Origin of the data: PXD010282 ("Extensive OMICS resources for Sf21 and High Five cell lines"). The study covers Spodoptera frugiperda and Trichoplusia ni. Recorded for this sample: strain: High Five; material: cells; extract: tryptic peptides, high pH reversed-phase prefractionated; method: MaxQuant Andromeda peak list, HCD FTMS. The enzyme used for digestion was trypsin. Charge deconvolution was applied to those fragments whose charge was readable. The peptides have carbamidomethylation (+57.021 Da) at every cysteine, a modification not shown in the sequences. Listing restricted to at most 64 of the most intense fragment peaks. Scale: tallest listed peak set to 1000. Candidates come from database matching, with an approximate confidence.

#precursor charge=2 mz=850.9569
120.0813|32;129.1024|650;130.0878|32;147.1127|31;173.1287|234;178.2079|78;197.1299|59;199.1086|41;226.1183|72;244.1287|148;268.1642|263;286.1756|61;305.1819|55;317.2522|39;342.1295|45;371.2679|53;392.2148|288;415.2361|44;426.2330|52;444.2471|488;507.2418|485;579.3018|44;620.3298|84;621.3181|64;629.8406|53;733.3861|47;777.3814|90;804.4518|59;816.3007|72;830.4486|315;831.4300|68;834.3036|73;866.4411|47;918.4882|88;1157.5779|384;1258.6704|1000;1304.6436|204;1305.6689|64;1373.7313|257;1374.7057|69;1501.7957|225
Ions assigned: y1 147.1127 | y3 305.1819 | y4 392.2148 | y5 507.2418 | y6 620.3298 | y8 804.4518 | y9 918.4882 | b4 444.2471 | y1-H2O 129.1024 | y1-NH3 130.0878 | b4-H2O 426.2330 | b14-H2O++ 733.3861 | a2 173.1287 | internal DPE 342.1295
Proposed sequence: SIKDPELNALLN[+0.9840]SSAK - 0.99
Chemical formula: C73H125N19O27; Monoisotopic mass: 1699.8992 Da; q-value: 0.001; Observed mass: 1699.899 Da; Order not fixed by the main ion series: S1-D4, P5-L7, A9-L10, S14-A15